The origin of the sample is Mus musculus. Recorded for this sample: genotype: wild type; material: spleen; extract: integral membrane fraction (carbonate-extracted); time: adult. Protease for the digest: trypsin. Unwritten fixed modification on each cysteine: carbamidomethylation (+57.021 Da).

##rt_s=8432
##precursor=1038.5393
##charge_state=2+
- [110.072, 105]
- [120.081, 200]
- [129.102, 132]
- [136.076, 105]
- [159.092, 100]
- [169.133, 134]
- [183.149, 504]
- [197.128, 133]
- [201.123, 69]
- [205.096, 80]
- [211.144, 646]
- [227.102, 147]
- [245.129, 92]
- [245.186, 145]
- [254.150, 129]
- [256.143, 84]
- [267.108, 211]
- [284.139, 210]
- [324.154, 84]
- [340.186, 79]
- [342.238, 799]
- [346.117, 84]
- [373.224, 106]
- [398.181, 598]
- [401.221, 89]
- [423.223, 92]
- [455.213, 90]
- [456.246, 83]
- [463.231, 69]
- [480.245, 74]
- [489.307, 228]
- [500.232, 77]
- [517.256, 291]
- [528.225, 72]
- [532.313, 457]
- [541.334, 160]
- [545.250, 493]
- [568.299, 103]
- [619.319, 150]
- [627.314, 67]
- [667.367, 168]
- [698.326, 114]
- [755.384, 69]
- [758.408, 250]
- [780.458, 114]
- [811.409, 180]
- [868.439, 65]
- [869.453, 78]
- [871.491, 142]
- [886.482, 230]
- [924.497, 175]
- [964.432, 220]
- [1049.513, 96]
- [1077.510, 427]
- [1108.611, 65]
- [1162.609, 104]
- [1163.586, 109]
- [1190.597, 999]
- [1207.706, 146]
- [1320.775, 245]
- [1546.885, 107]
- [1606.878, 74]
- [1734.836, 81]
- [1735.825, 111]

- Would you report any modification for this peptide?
  No modifications to list.

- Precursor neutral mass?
  Neutral mass = 2 × (m/z − 1.00728) = 2075.064 Da.

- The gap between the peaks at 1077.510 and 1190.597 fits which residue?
  The match is leucine or isoleucine (L/I): gap 113.087, residue mass 113.084.

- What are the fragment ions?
  245.186  y2
342.238  y3
489.307  y4
886.482  y7
267.108  b2
463.231  b4
619.319  b6
964.432  b9
1077.510  b10
1190.597  b11
1734.836  b15
869.453  y7-NH3
1049.513  a10
1162.609  a11
254.150  internal PVG
346.117  internal CGQ
398.181  internal PWN
545.250  internal PWNF
755.384  internal PWNFPL
110.072  immonium H
120.081  immonium F
159.092  immonium W
1735.825  b15 M+1

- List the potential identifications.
  1. HEPVGVCGQIIPWNFPLL, 99%

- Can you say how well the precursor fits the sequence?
  With a calculated m/z of 1038.5404, the error comes to -1.1 ppm.

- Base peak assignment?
  That peak, m/z 1190.597, is b11: the first 11 residues (HEPVGVCGQII), charge 1+.